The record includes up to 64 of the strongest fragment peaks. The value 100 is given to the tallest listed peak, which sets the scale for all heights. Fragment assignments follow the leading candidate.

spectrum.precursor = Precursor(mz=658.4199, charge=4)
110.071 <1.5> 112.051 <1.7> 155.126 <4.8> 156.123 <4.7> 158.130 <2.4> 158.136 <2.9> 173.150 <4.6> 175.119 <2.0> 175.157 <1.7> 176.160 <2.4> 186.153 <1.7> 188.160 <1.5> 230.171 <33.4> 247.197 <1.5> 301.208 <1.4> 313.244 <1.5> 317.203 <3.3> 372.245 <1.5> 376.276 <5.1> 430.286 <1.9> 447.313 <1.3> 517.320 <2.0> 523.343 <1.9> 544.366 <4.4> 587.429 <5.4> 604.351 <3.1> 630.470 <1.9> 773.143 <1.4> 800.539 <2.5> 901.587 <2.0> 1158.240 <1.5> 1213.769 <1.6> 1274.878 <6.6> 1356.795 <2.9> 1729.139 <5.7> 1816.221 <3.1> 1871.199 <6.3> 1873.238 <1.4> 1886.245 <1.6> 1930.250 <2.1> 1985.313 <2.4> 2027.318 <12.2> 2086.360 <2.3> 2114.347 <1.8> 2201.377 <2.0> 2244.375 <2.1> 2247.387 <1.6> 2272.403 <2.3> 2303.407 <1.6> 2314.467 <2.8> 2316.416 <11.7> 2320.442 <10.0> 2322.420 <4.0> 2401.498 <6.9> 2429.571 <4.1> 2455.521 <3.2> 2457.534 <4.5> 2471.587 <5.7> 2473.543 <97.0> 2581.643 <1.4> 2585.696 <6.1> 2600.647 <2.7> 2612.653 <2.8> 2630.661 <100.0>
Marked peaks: y1 +K(+229.16) = 376.276 | y5 = 1274.878 | y8 +PSK(+229.16) = 1816.221 | y9 +G = 1873.238 | y10 +G = 1930.250 | y11 +P = 2027.318 | y12 +S = 2114.347 | y13 +S = 2201.377 | y14 +L = 2314.467 | b1 +(+229.16)-S = 317.203 | b2 +L = 430.286 | b3 +S = 517.320 | b4 +S = 604.351 | b10 = 1356.795 | prec = 2630.661 | cleaved tag = 230.171
Proposed sequence: (+229.16)-SLSSPGGPSK(+229.16)PK(+229.16)K(+229.16)SK(+229.16)
Match probability: 0.90
Not ruled out: -
Monoisotopic mass: 2629.6505 Da
Error: -0.0 ppm
Bond coverage: 9 of 14
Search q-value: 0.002
Source protein: Tether containing UBX domain for GLUT4 (ASPSCR1, Q9BZE9)
Location: 272-286
Order not fixed by the main ion series: P8-K10, P11-S14

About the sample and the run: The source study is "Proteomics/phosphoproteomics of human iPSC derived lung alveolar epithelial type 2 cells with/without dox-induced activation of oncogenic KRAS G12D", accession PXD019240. Sample from Homo sapiens. The digestion used trypsin. The experiment used Q Exactive HF-X as its mass spectrometer. Multiply charged fragments may be listed at their singly charged m/z, since the data were charge-deconvoluted.